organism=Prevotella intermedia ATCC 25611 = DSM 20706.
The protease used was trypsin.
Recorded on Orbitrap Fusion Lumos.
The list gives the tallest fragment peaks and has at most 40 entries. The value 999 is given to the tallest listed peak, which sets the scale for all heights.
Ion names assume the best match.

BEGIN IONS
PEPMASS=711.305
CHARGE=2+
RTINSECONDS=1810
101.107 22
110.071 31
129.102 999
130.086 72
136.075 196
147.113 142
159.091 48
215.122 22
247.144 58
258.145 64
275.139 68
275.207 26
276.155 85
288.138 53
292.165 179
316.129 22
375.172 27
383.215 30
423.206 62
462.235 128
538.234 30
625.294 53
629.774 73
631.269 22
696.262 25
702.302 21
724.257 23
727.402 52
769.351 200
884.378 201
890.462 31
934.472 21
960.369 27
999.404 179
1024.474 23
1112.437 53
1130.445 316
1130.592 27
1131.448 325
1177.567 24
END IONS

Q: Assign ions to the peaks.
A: 147.113 y1 +K, 276.155 y2 +E, 462.235 y3 +W, 625.294 y4 +Y, 769.351 y6 +GS, 884.378 y7 +N(+0.98), 999.404 y8 +D, 1130.445 y9 +M, 629.774 y10++ +K, 292.165 b2 +YK, 423.206 b3 +M, 538.234 b4 +D, 960.369 b8, 129.102 y1-H2O, 130.086 y1-NH3, 258.145 y2-H2O, 1112.437 y9-H2O, 275.139 b2-NH3, 702.302 precursor-H2O++, 316.129 int WE, 375.172 int KMD, 101.107 Imm-K, 136.075 Imm-Y, 159.091 Imm-W, 1131.448 y9 isotope

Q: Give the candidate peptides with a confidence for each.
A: YKMDN(+0.98)GSYWEK
Posterior probability: 0.99
Lower-ranked matches: none close